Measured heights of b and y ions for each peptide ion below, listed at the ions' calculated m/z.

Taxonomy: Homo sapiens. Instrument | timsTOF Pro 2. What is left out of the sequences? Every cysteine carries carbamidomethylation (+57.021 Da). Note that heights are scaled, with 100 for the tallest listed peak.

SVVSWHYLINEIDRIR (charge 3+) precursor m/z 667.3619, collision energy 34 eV
(444.304,33) "y3"
(543.293,47) "b9^2+"
(571.338,85) "y9^2+"
(652.870,71) "y10^2+"
(696.346,41) "b6"
(721.377,69) "b12^2+"
(721.399,23) "y11^2+"
(814.439,61) "y12^2+"
(857.955,57) "y13^2+"
(859.410,12) "b7"
(907.489,100) "y14^2+"
(957.023,35) "y15^2+"

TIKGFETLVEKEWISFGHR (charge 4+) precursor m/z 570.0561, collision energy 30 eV
(369.199,47) "y3"
(389.211,79) "b7^2+"
(516.257,67) "y8^2+"
(516.268,60) "y4"
(547.324,14) "b5"
(580.304,33) "y9^2+"
(603.300,39) "y5"
(623.856,58) "b11^2+"
(644.825,100) "y10^2+"
(676.366,76) "b6"
(688.377,63) "b12^2+"
(694.359,42) "y11^2+"
(716.384,32) "y6"
(750.902,61) "y12^2+"
(777.414,30) "b7"
(781.417,54) "b13^2+"
(801.425,52) "y13^2+"
(881.475,34) "b15^2+"
(890.498,72) "b8"
(902.463,59) "y7"
(989.567,7) "b9"
(1246.704,7) "b11"
(1375.747,20) "b12"

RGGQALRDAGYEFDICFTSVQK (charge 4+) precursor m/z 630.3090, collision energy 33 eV
(374.240,33) "y3"
(461.272,52) "y4"
(491.755,50) "y8^2+"
(491.762,56) "b10^2+"
(562.320,75) "y5"
(573.294,84) "b11^2+"
(637.815,100) "b12^2+"
(709.388,38) "y6"
(711.350,45) "b13^2+"
(768.856,98) "y12^2+"
(768.863,54) "b14^2+"
(825.405,49) "b15^2+"
(869.419,65) "y7"
(905.420,38) "b16^2+"
(982.503,41) "y8"
(1097.530,41) "y9"
(1122.529,46) "b20^2+"

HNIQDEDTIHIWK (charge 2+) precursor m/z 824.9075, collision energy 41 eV
(365.193,74) "b3"
(446.276,42) "y3"
(493.252,84) "b4"
(583.335,100) "y4"
(852.348,49) "b7"
(953.396,79) "b8"
(1041.536,38) "y8"
(1156.563,67) "y9"
(1284.622,32) "y10"
(1316.623,36) "b11"
(1511.749,20) "y12"

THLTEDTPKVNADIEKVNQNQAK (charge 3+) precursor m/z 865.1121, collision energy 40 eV
(453.246,37) "b4"
(460.251,58) "y4"
(529.783,92) "y9^2+"
(582.288,71) "b5"
(697.315,100) "b6"
(711.847,64) "b13^2+"
(798.363,39) "b7"
(801.421,40) "y7"
(832.910,71) "b15^2+"
(1006.524,27) "y18^2+"
(1058.559,50) "y9"
(1121.569,64) "y20^2+"
(1122.579,58) "b10"
(1178.111,53) "y21^2+"

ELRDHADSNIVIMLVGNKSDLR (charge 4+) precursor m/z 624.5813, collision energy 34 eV
(288.203,55) "y2"
(361.683,41) "b6^2+"
(395.214,47) "y7^2+"
(403.230,9) "y3"
(419.196,31) "b7^2+"
(490.262,47) "y4"
(501.291,55) "y9^2+"
(519.734,55) "b9^2+"
(566.811,46) "y10^2+"
(576.276,49) "b10^2+"
(618.357,45) "y5"
(623.353,100) "y11^2+"
(625.810,47) "b11^2+"
(651.321,45) "b5"
(672.887,44) "y12^2+"
(682.352,56) "b12^2+"
(722.358,33) "b6"
(732.400,29) "y6"
(789.421,29) "y7"
(837.385,25) "b7"
(888.490,19) "y8"
(924.417,35) "b8"
(1001.574,42) "y9"
(1038.460,20) "b9"
(1132.614,25) "y10"
(1151.544,36) "b10"
(1245.698,34) "y11"
(1344.767,32) "y12"

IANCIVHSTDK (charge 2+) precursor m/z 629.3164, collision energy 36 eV
(299.171,38) "b3"
(363.187,38) "y3"
(450.219,100) "y4"
(459.202,45) "b4"
(572.286,39) "b5"
(587.278,64) "y5"
(671.354,48) "b6"
(686.347,66) "y6"
(799.431,54) "y7"
(959.461,32) "y8"
(996.493,19) "b9"
(1073.504,17) "y9"
(1111.520,30) "b10"
(1144.542,13) "y10"

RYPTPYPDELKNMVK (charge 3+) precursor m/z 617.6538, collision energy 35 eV
(320.172,8) "b2"
(491.265,79) "y4"
(518.272,97) "b4"
(680.848,100) "b11^2+"
(732.444,46) "y6"
(778.388,88) "b6"
(861.486,46) "y7"
(976.513,68) "y8"
(990.468,66) "b8"
(1073.566,16) "y9"
(1119.510,71) "b9"
(1232.595,45) "b10"
(1236.629,76) "y10"
(1360.690,20) "b11"

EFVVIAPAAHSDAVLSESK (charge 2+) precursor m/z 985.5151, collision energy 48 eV
(277.118,56) "b2"
(363.187,60) "y3"
(376.187,62) "b3"
(450.219,63) "y4"
(475.255,93) "b4"
(563.304,62) "y5"
(588.339,64) "b5"
(659.376,40) "b6"
(733.409,46) "y7"
(898.503,54) "b9"
(935.468,63) "y9"
(1035.562,86) "b10"
(1072.527,27) "y10"
(1214.601,8) "y12"
(1237.621,26) "b12"
(1311.654,100) "y13"
(1382.691,70) "y14"
(1407.727,43) "b14"
(1495.775,39) "y15"
(1520.811,42) "b15"